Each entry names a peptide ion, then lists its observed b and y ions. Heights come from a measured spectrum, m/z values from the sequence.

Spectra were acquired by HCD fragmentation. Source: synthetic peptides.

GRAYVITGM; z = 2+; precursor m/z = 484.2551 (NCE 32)
(150.058, 999) <y1>
(207.080, 696) <y2>
(214.130, 27) <b2>
(285.167, 28) <b3>
(308.127, 251) <y3>
(381.219, 20) <b7^2>
(448.230, 153) <b4>
(547.299, 873) <b5>
(660.383, 789) <b6>
(761.430, 393) <b7>
(818.452, 323) <b8>

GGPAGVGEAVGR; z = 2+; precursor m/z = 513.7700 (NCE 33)
(115.050, 15) <b2>
(175.119, 61) <y1>
(212.103, 657) <b3>
(232.140, 124) <y2>
(283.140, 186) <b4>
(331.209, 63) <y3>
(340.162, 342) <b5>
(344.193, 3) <y7^2>
(372.704, 2) <y8^2>
(402.246, 210) <y4>
(408.222, 6) <y9^2>
(439.230, 118) <b6>
(456.749, 518) <y10^2>
(485.259, 30) <y11^2>
(496.251, 9) <b7>
(531.289, 95) <y5>
(588.310, 999) <y6>
(625.294, 3) <b8>
(687.378, 245) <y7>
(696.331, 4) <b9>
(744.400, 837) <y8>
(795.400, 2) <b10>
(815.437, 249) <y9>
(912.490, 14) <y10>

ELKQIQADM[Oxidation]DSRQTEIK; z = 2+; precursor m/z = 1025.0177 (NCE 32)
(260.197, 230) <y2>
(371.229, 227) <b3>
(499.287, 623) <b4>
(612.372, 398) <b5>
(830.902, 256) <b14^2>
(861.479, 999) <y7>
(895.423, 422) <b15^2>
(903.954, 547) <y15^2>
(951.965, 298) <b16^2>
(1123.541, 303) <y9>
(1309.605, 408) <y11>
(1437.664, 664) <y12>
(1550.748, 222) <y13>

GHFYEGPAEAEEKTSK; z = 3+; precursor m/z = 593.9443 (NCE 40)
(147.113, 215) <y1>
(195.088, 999) <b2>
(234.145, 201) <y2>
(317.635, 23) <b5^2>
(335.193, 283) <y3>
(342.156, 683) <b3>
(394.672, 68) <b7^2>
(396.709, 51) <y7^2>
(430.190, 33) <b8^2>
(463.287, 223) <y4>
(505.219, 156) <b4>
(545.275, 34) <y10^2>
(573.786, 37) <y11^2>
(592.330, 236) <y5>
(634.262, 145) <b5>
(691.283, 862) <b6>
(721.373, 216) <y6>
(792.410, 297) <y7>
(859.373, 126) <b8>
(921.452, 155) <y8>
(988.416, 42) <b9>
(992.490, 114) <y9>
(1089.542, 38) <y10>
(1146.564, 62) <y11>

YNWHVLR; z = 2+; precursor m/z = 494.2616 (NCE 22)
(175.119, 217) <y1>
(262.669, 53) <y4^2>
(278.114, 758) <b2>
(288.203, 240) <y2>
(301.130, 8) <b4^2>
(355.708, 664) <y5^2>
(387.271, 360) <y3>
(412.730, 634) <y6^2>
(464.193, 131) <b3>
(524.330, 915) <y4>
(601.252, 148) <b4>
(700.320, 141) <b5>
(710.410, 999) <y5>
(813.404, 114) <b6>
(824.453, 154) <y6>

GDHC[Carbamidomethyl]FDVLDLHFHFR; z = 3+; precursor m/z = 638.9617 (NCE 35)
(175.119, 999) <y1>
(310.115, 259) <b3>
(322.187, 224) <y2>
(372.190, 574) <y5^2>
(428.732, 261) <y6^2>
(459.246, 430) <y3>
(470.145, 126) <b4>
(542.788, 100) <y8^2>
(592.322, 92) <y9^2>
(606.315, 845) <y4>
(649.836, 72) <y10^2>
(723.370, 142) <y11^2>
(732.241, 215) <b6>
(743.374, 412) <y5>
(803.385, 82) <y12^2>
(831.309, 156) <b7>
(856.458, 202) <y6>
(971.485, 220) <y7>
(1084.569, 100) <y8>

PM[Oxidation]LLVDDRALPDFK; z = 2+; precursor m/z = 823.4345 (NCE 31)
(147.113, 200) <y1>
(245.095, 533) <b2>
(294.181, 999) <y2>
(358.180, 319) <b3>
(409.208, 28) <y3>
(471.264, 160) <b4>
(506.261, 676) <y4>
(514.266, 51) <b9^2>
(570.332, 49) <b5>
(570.808, 69) <b10^2>
(619.334, 19) <b11^2>
(619.345, 19) <y5>
(644.848, 88) <y11^2>
(676.848, 141) <b12^2>
(685.359, 64) <b6>
(690.382, 17) <y6>
(701.390, 22) <y12^2>
(750.382, 48) <b13^2>
(774.908, 81) <y13^2>
(800.386, 18) <b7>
(846.483, 114) <y7>
(961.510, 205) <y8>
(1140.608, 297) <b10>
(1175.605, 255) <y10>
(1288.690, 480) <y11>
(1352.688, 232) <b12>
(1401.774, 185) <y12>

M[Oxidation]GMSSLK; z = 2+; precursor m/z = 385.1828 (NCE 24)
(147.113, 649) <y1>
(205.064, 244) <b2>
(260.197, 137) <y2>
(283.154, 52) <y5^2>
(336.105, 202) <b3>
(347.229, 210) <y3>
(423.137, 37) <b4>
(434.261, 879) <y4>
(510.169, 22) <b5>
(565.301, 391) <y5>
(622.323, 999) <y6>
(623.253, 9) <b6>